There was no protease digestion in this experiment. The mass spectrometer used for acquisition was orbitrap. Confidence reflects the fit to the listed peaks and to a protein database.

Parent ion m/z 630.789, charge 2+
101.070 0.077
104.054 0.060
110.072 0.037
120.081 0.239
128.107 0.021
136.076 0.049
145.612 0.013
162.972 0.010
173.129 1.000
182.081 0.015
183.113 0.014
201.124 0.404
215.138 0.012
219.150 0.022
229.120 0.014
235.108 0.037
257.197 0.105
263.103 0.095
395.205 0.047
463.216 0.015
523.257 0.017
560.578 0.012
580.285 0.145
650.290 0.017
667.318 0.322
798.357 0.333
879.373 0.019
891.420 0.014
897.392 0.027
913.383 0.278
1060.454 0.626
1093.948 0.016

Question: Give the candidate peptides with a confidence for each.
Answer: TVFDMSGQGRY (confidence 99%)

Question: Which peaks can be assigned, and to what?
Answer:
y1	182.081
y3	395.205
y4	523.257
y5	580.285
y6	667.318
y7	798.357
y8	913.383
y9	1060.454
b2	201.124
b4	463.216
y6-NH3	650.290
b2-H2O	183.113
a2	173.129
FD-CO internal	235.108
FD internal	263.103
Q immonium	101.070
M immonium	104.054
F immonium	120.081
Y immonium	136.076

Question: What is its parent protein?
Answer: ADP-ribosylation factor-like protein 6 (ARL6, Q9H0F7), residues 66 to 76.